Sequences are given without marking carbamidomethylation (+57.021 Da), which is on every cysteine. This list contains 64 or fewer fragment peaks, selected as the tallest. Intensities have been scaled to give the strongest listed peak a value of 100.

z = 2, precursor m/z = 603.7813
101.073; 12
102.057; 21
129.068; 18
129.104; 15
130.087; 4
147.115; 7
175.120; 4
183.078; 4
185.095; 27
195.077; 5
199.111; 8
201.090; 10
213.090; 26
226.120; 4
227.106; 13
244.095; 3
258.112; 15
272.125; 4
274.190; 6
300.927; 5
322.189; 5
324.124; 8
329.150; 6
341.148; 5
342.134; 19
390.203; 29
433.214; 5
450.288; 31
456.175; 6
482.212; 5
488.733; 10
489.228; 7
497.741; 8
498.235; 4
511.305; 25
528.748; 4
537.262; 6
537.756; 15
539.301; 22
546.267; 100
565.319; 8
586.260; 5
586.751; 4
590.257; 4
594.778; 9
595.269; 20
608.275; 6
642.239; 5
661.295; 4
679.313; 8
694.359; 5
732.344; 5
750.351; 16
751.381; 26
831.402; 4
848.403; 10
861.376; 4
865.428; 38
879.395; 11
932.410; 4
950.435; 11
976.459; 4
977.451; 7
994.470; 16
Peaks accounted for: 147.115 y1, 450.288 y3, 565.319 y4, 694.359 y5, 751.381 y6, 865.428 y7, 433.214 y7(2+), 994.470 y8, 497.741 y8(2+), 546.267 y9(2+), 213.090 b2, 342.134 b3, 456.175 b4, 642.239 b6, 129.104 y1-18, 130.087 y1-17, 848.403 y7-17, 976.459 y8-18, 977.451 y8-17, 488.733 y8-18(2+), 489.228 y8-17(2+), 537.262 y9-18(2+), 537.756 y9-17(2+), 195.077 b2-18, 324.124 b3-18, 185.095 a2, 594.778 precursor-18(2+), 595.269 precursor-17(2+), 199.111 internal PE-28, 227.106 internal PE, 244.095 internal EN, 341.148 internal PEN, 102.057 E immonium
Call: DPENGEDFRK
Posterior probability: 0.99
Chemical formula: C50H75N15O20
Theoretical neutral mass: 1205.5313 Da
Precursor mass error: +13.9 ppm
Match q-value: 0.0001
Protein's organism: Carnobacterium maltaromaticum
Neutral mass: 1205.548 Da
Order not fixed by the main ion series: F8-R9

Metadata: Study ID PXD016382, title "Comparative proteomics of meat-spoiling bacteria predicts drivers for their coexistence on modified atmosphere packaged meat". Sample details: material: bacterial cells; medium: meat simulation medium; time: exponential growth phase. Digested with trypsin. The spectra come from Q Exactive HF-X, and fragmentation was by HCD.